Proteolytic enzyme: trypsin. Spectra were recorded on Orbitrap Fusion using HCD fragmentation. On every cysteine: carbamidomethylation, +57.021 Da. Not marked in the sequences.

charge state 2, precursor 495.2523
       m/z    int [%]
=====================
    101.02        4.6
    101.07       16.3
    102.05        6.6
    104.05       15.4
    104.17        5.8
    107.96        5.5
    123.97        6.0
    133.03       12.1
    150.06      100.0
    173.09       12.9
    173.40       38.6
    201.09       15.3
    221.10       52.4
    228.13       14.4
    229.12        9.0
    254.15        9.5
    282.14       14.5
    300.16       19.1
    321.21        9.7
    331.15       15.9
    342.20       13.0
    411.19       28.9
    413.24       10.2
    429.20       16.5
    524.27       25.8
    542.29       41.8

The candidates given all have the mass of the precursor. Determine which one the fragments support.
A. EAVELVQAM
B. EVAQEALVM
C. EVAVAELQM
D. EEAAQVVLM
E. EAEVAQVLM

A: EAVELVQAM. In terms of matched b and y ions, the counts are 6 for A, 3 for B, 3 for C, 1 for D and 3 for E.

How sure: 99%
Peaks accounted for:
immonium Q 101.07
a1 102.05
immonium M 104.05
y1 150.06
a2 173.09
b2 201.09
y2 221.10
VQ internal 228.13
VE internal 229.12
b3-H2O 282.14
b3 300.16
y3-H2O 331.15
VEL internal 342.20
b4-H2O 411.19
AVEL internal 413.24
b4 429.20
b5-H2O 524.27
b5 542.29